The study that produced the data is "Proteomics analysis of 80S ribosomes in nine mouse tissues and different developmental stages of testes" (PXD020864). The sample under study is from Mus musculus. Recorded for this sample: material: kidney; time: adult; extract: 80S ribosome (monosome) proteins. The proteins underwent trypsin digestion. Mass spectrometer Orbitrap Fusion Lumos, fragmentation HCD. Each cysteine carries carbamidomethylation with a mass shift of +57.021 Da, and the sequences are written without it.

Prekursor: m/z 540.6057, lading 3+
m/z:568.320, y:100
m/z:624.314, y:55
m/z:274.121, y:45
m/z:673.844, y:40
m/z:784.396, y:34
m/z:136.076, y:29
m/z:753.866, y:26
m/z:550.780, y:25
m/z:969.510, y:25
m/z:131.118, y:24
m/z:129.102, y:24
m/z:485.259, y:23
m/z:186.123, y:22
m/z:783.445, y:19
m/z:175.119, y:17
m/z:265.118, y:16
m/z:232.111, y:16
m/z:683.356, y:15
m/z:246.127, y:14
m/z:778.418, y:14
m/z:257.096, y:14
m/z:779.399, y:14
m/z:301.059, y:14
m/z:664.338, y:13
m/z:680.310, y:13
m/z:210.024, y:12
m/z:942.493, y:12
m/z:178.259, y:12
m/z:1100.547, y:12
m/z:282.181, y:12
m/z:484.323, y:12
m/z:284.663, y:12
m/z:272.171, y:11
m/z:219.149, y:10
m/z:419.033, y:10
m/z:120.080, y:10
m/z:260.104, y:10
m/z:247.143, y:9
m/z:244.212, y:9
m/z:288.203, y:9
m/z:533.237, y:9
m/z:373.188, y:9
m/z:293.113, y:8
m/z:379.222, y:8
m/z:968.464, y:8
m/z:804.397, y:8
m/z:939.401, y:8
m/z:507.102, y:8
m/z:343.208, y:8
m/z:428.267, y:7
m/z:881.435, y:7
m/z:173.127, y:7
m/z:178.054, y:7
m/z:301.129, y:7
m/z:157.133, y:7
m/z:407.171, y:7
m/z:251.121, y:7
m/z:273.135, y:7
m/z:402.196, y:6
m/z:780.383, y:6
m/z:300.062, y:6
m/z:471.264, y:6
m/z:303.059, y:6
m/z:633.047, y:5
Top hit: LCVFMGKTDPQAPR
ID confidence: 99%
Chemical formula: C70H114N20O20S2; Monoisotopic mass: 1618.7960 Da; Precursor error: -0.4 ppm; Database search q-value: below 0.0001; Order not fixed by the main ion series: G6-K7
Peak assignments:
m/z:568.320, y:100, id:y5
m/z:624.314, y:55, id:y11 2+
m/z:274.121, y:45, id:b2
m/z:673.844, y:40, id:y12 2+
m/z:784.396, y:34, id:y7
m/z:136.076, y:29, id:?
m/z:753.866, y:26, id:y13 2+
m/z:550.780, y:25, id:y10 2+
m/z:969.510, y:25, id:y9
m/z:131.118, y:24, id:?
m/z:129.102, y:24, id:?
m/z:485.259, y:23, id:y9 2+
m/z:186.123, y:22, id:internal-GK
m/z:783.445, y:19, id:?
m/z:175.119, y:17, id:y1
m/z:265.118, y:16, id:?
m/z:232.111, y:16, id:internal-CV-CO
m/z:683.356, y:15, id:y6
m/z:246.127, y:14, id:a2
m/z:778.418, y:14, id:?
m/z:257.096, y:14, id:?
m/z:779.399, y:14, id:?
m/z:301.059, y:14, id:?
m/z:664.338, y:13, id:?
m/z:680.310, y:13, id:?
m/z:210.024, y:12, id:?
m/z:942.493, y:12, id:?
m/z:178.259, y:12, id:?
m/z:1100.547, y:12, id:y10
m/z:282.181, y:12, id:?
m/z:484.323, y:12, id:?
m/z:284.663, y:12, id:y5 2+
m/z:272.171, y:11, id:y2
m/z:219.149, y:10, id:internal-VF-CO
m/z:419.033, y:10, id:?
m/z:120.080, y:10, id:imm. F
m/z:260.104, y:10, id:internal-CV
m/z:247.143, y:9, id:internal-VF
m/z:244.212, y:9, id:?
m/z:288.203, y:9, id:?
m/z:533.237, y:9, id:?
m/z:373.188, y:9, id:b3
m/z:293.113, y:8, id:?
m/z:379.222, y:8, id:?
m/z:968.464, y:8, id:?
m/z:804.397, y:8, id:?
m/z:939.401, y:8, id:?
m/z:507.102, y:8, id:?
m/z:343.208, y:8, id:y3
m/z:428.267, y:7, id:?
m/z:881.435, y:7, id:?
m/z:173.127, y:7, id:?
m/z:178.054, y:7, id:?
m/z:301.129, y:7, id:?
m/z:157.133, y:7, id:?
m/z:407.171, y:7, id:internal-CVF
m/z:251.121, y:7, id:?
m/z:273.135, y:7, id:?
m/z:402.196, y:6, id:internal-GKTD
m/z:780.383, y:6, id:?
m/z:300.062, y:6, id:?
m/z:471.264, y:6, id:y4
m/z:303.059, y:6, id:?
m/z:633.047, y:5, id:?